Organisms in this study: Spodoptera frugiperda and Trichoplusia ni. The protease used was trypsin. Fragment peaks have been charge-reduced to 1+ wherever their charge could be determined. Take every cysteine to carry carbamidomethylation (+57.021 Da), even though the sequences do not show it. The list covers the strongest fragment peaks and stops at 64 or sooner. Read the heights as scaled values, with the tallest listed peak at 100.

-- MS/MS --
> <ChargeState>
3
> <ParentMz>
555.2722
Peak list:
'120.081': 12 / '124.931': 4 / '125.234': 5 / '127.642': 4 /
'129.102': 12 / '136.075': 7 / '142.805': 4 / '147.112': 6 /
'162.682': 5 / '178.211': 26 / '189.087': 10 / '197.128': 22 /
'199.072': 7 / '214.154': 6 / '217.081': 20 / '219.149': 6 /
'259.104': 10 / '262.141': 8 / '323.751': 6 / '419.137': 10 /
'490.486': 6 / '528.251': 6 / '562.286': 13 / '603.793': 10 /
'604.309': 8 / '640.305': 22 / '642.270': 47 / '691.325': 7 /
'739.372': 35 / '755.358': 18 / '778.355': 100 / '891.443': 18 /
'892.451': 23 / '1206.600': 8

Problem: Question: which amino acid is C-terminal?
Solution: Lysine, K.

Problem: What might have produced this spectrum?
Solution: QLSESDIISEGKDDK
Conf.: confident

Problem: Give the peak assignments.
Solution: {"y1": 147.112, "y2": 262.141, "y3++": 189.087, "y5": 562.286, "y6": 691.325, "y7": 778.355, "y8": 891.443, "y11": 1206.600, "y11++": 603.793, "y1-H2O": 129.102, "b6-H2O": 642.270, "b7-H2O": 755.358, "a2": 214.154, "int SE-H2O": 199.072, "int SE": 217.081}

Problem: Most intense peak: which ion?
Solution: The m/z 778.355 peak is y7, meaning the last 7 residues (SEGKDDK), charge 1+.

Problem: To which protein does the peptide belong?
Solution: Uncharacterized protein LOC113504407 isoform X1 (LOC113504407, A0A7E5WNY6, Trichoplusia ni), residues 822 to 836.